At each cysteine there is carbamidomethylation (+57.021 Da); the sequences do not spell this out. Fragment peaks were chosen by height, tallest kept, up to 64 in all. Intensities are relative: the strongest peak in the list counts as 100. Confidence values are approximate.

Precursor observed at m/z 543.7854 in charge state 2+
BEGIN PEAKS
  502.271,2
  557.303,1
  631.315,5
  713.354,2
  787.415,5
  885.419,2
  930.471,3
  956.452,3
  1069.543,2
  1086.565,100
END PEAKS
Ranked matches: {"IADREQAQR": 0.90}
Modifications: none; Error: -1.4 ppm; Share of listed intensity explained: 95%; Bond coverage: 4 of 8; Protein: Bifunctional protein HldE (hldE, Q9A2C5); Residues: 332-340; Species: Caulobacter vibrioides; Residues the ladder does not order: I1-D3, A7-R9
Fragment matches:
| m/z | ion |
|---|---|
| 1086.57 | parent |
| 787.42 | y6 |
| 631.32 | y5 |
| 956.45 | y8-NH3 |
| 885.42 | y7-NH3 |
| 713.35 | b6 |
| 502.27 | y4 |

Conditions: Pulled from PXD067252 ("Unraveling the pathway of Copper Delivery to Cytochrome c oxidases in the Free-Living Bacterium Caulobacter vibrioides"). The sample is from Caulobacter vibrioides NA1000. Sample details: strain: NA1000; material: whole cells. The enzyme used for digestion was trypsin. Measurements were performed with timsTOF Pro as the instrument.